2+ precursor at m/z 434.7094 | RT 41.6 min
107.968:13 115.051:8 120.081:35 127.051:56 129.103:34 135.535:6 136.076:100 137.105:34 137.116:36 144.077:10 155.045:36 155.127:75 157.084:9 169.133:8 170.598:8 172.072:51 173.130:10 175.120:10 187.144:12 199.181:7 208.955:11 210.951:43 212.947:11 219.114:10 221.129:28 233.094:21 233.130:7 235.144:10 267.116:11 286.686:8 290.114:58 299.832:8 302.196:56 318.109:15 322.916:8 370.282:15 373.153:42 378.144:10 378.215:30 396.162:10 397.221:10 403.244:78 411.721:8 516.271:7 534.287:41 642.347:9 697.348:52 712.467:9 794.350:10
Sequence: GNYMTFK[Label:13C(6)15N(2)]
Confidence: very strong
PTMs: a heavy SILAC label on K7; Calculated mass: 867.4040 Da; Intensity explained: 52%; Backbone bonds with an ion: 5 of 6; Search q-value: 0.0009; From protein: ATP-binding cassette sub-family F member 1 (ABCF1, Q8NE71); Residues: 531-537
Fragment ions:
107.968 13 ?
115.051 8 ?
120.081 35 immonium F
127.051 56 ?
129.103 34 ?
135.535 6 ?
136.076 100 immonium Y
137.105 34 ?
137.116 36 y1-H2O
144.077 10 a2
155.045 36 b2-NH3
155.127 75 y1
157.084 9 ?
169.133 8 ?
170.598 8 ?
172.072 51 b2
173.130 10 ?
175.120 10 ?
187.144 12 ?
199.181 7 ?
208.955 11 ?
210.951 43 ?
212.947 11 ?
219.114 10 ?
221.129 28 ?
233.094 21 internal-MT
233.130 7 ?
235.144 10 ?
267.116 11 ?
286.686 8 ?
290.114 58 ?
299.832 8 ?
302.196 56 y2
318.109 15 b3-NH3
322.916 8 ?
370.282 15 ?
373.153 42 ?
378.144 10 ?
378.215 30 ?
396.162 10 internal-YMT
397.221 10 ?
403.244 78 y3
411.721 8 ?
516.271 7 y4-H2O
534.287 41 y4
642.347 9 ?
697.348 52 y5
712.467 9 ?
794.350 10 ?

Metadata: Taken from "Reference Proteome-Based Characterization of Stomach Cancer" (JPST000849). The analysed material came from Homo sapiens. Proteins were digested with trypsin. Run on Q Exactive, fragmented with HCD.